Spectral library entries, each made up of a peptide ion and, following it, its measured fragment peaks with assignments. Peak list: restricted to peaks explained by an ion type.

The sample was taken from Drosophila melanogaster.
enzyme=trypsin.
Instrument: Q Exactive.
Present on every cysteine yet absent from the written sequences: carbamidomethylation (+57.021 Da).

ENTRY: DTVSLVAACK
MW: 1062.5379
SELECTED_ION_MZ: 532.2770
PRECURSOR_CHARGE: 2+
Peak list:
mz 74.061 intens 0.15 imm T
mz 84.081 intens 0.49 imm K-NH3
mz 86.097 intens 0.59 imm L/I
mz 88.040 intens 0.14 a1
mz 129.102 intens 0.69 y1-H2O
mz 130.086 intens 0.30 y1-NH3
mz 133.043 intens 0.18 imm C(cam)
mz 147.113 intens 0.40 y1
mz 189.087 intens 0.58 a2
mz 199.070 intens 0.35 b2-H2O
mz 217.082 intens 0.49 b2
mz 298.139 intens 0.45 b3-H2O
mz 307.143 intens 0.53 y2
mz 378.181 intens 0.31 y3
mz 385.171 intens 0.22 b4-H2O
mz 449.218 intens 0.62 y4
mz 548.288 intens 0.58 y5
mz 661.365 intens 0.28 y6
mz 748.400 intens 1.00 y7
mz 847.469 intens 0.22 y8
Reliability: firm

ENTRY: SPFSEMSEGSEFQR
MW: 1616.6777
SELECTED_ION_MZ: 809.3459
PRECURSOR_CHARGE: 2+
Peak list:
mz 120.081 intens 0.83 imm F
mz 157.097 intens 0.63 a2
mz 175.119 intens 0.29 y1
mz 185.092 intens 0.60 b2
mz 314.149 intens 0.33 b3-H2O
mz 332.161 intens 0.46 b3
mz 419.193 intens 0.18 b4
mz 530.226 intens 0.27 b5-H2O
mz 548.237 intens 0.18 b5
mz 723.341 intens 0.61 y6
mz 852.381 intens 0.32 y7
mz 939.417 intens 0.88 y8
mz 1070.456 intens 0.81 y9
mz 1199.500 intens 0.57 y10
mz 1286.531 intens 1.00 y11
mz 1433.605 intens 0.52 y12
Reliability: firm

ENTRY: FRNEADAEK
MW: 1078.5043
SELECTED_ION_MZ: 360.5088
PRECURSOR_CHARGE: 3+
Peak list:
mz 84.045 intens 0.31 imm E-H2O
mz 84.081 intens 0.42 imm K-NH3
mz 87.056 intens 0.08 imm N
mz 88.040 intens 0.11 imm D
mz 102.055 intens 0.56 imm E
mz 120.081 intens 1.00 imm F
mz 129.102 intens 0.52 y1-H2O
mz 130.086 intens 0.33 y1-NH3
mz 147.113 intens 0.57 y1
mz 159.076 intens 0.17 internal AD-CO
mz 173.092 intens 0.07 internal EA-CO
mz 187.071 intens 0.24 internal AD
mz 201.087 intens 0.09 internal EA
mz 209.614 intens 0.06 b3 2+
mz 258.145 intens 0.31 y2-H2O
mz 265.128 intens 0.05 b4-H2O 2+
mz 265.622 intens 0.07 b4-NH3 2+
mz 274.134 intens 0.20 b4 2+
mz 276.155 intens 0.24 y2
mz 287.147 intens 0.45 b2-NH3
mz 304.178 intens 0.20 b2
mz 347.192 intens 0.36 y3
mz 390.224 intens 0.05 a3
mz 400.195 intens 0.08 internal RNE
mz 401.193 intens 0.04 b3-NH3
mz 418.219 intens 0.39 b3
mz 444.206 intens 0.05 y4-H2O
mz 445.197 intens 0.06 y4-NH3
mz 457.718 intens 0.06 y8-H2O 2+
mz 462.219 intens 0.62 y4
mz 466.726 intens 0.11 y8 2+
mz 519.268 intens 0.24 a4
mz 530.231 intens 0.07 b4-NH3
mz 533.255 intens 0.16 y5
mz 547.262 intens 0.58 b4
mz 601.272 intens 0.05 b5-NH3
mz 618.296 intens 0.05 b5
Reliability: firm

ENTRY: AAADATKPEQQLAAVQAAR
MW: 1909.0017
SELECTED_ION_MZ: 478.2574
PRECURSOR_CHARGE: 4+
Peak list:
mz 143.082 intens 0.53 b2
mz 157.134 intens 0.66 internal LA-CO
mz 158.093 intens 0.08 y1-NH3
mz 175.119 intens 0.28 y1
mz 185.129 intens 0.19 internal LA
mz 187.071 intens 0.12 internal AD
mz 214.121 intens 0.22 b3
mz 229.130 intens 0.08 y2-NH3
mz 246.156 intens 0.16 y2
mz 258.108 intens 0.13 internal EQ
mz 317.193 intens 0.53 y3
mz 329.146 intens 0.14 b4
mz 355.160 intens 0.10 internal PEQ
mz 372.188 intens 0.09 a5
mz 400.183 intens 0.10 b5
mz 427.241 intens 0.11 y4-H2O
mz 428.224 intens 0.21 y4-NH3
mz 445.252 intens 1.00 y4
mz 492.247 intens 0.06 b10 2+
mz 544.320 intens 0.40 y5
mz 547.765 intens 0.07 b11-NH3 2+
mz 556.273 intens 0.20 b11 2+
mz 596.307 intens 0.07 internal PEQQL
mz 611.316 intens 0.10 b7-H2O
mz 612.816 intens 0.08 b12 2+
mz 615.357 intens 0.67 y6
mz 686.394 intens 0.55 y7
mz 799.482 intens 0.12 y8
mz 983.476 intens 0.08 b10
mz 1111.536 intens 0.13 b11
Reliability: firm

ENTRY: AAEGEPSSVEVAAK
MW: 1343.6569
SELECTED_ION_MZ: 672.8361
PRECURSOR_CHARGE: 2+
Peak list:
mz 102.055 intens 0.18 imm E
mz 115.087 intens 0.20 a2
mz 129.102 intens 0.07 y1-H2O
mz 130.085 intens 0.04 y1-NH3
mz 143.081 intens 0.38 b2
mz 169.060 intens 0.08 internal EG-H2O
mz 187.071 intens 0.12 internal EG
mz 199.108 intens 0.04 internal EP-CO
mz 201.087 intens 0.13 internal AE
mz 227.102 intens 0.07 internal EP
mz 258.108 intens 0.17 internal AEG
mz 272.124 intens 0.09 b3
mz 289.186 intens 0.08 y3
mz 298.102 intens 0.14 internal EGE-H2O
mz 316.112 intens 0.07 internal EGE
mz 329.145 intens 0.10 b4
mz 371.190 intens 0.04 internal PSSV
mz 387.150 intens 0.08 internal AEGE
mz 388.254 intens 0.07 y4
mz 413.167 intens 0.04 internal EGEP
mz 430.191 intens 0.05 a5
mz 444.244 intens 0.22 y9 2+
mz 458.186 intens 0.07 b5
mz 500.233 intens 0.15 internal PSSVE
mz 517.299 intens 0.06 y5
mz 599.302 intens 0.07 internal PSSVEV
mz 616.373 intens 0.04 y6
mz 703.394 intens 0.09 y7
mz 790.422 intens 0.05 y8
mz 887.481 intens 1.00 y9
mz 1016.521 intens 0.05 y10
mz 1073.532 intens 0.15 y11
mz 1202.571 intens 0.05 y12
Reliability: firm